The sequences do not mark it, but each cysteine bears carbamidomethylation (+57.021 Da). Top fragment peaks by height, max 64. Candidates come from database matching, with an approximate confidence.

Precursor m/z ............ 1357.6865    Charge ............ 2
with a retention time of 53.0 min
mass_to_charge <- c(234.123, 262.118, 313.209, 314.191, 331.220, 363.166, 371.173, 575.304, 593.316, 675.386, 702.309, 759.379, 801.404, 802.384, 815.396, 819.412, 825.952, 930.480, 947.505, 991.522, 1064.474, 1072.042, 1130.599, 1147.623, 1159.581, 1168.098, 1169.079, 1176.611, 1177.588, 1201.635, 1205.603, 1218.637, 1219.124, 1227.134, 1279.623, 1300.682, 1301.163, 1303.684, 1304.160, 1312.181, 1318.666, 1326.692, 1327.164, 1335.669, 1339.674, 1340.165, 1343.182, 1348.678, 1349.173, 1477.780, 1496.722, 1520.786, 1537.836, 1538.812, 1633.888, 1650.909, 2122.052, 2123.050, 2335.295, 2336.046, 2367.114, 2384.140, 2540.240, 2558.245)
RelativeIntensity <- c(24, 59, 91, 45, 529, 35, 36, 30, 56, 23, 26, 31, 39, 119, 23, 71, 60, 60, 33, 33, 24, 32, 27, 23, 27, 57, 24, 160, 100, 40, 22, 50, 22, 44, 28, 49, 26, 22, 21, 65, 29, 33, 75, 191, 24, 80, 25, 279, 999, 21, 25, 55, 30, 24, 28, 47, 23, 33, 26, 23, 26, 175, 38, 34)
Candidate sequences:
* NFTPICTTELGYVASIKPEFDRR [0.99]
Mods: only the fixed ones; Formula: C121H188N32O37S; Error: +1.9 ppm; Organism: Frankia alni; Precursor neutral mass: 2713.358 Da; Residues the ladder does not order: P4-C6, T7-E9, G11-V13, S15-I16, P18-E19, F20-D21
Matched peaks: 331.220 y(2), 593.316 y(4), 819.412 y(6), 947.505 y(7), 1147.623 y(9), 1537.836 y(13), 1650.909 y(14), 825.952 y(14)^2, 991.522 y(17)^2, 1176.611 y(20)^2, 1227.134 y(21)^2, 1300.682 y(22)^2, 262.118 b(2), 363.166 b(3), 1064.474 b(9), 1496.722 b(13), 2122.052 b(19), 2384.140 b(21), 2540.240 b(22), 313.209 y(2)-H2O, 314.191 y(2)-NH3, 575.304 y(4)-H2O, 801.404 y(6)-H2O, 802.384 y(6)-NH3, 930.480 y(7)-NH3, 1130.599 y(9)-NH3, 1201.635 y(10)-NH3, 1520.786 y(13)-NH3, 1633.888 y(14)-NH3, 1168.098 y(20)-NH3^2, 2367.114 b(21)-NH3, 234.123 a(2), 1348.678 precursor-H2O^2, 1349.173 precursor-NH3^2, 371.173 int. PIC, 702.309 int. PICTTE, 2123.050 b(19) iso1

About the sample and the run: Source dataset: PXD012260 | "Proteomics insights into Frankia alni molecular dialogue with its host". Sample origin: Frankia alni ACN14a. Sample details: strain: ACN14a. The protein sample was treated with trypsin for digestion. What were the spectra measured on? Q Exactive.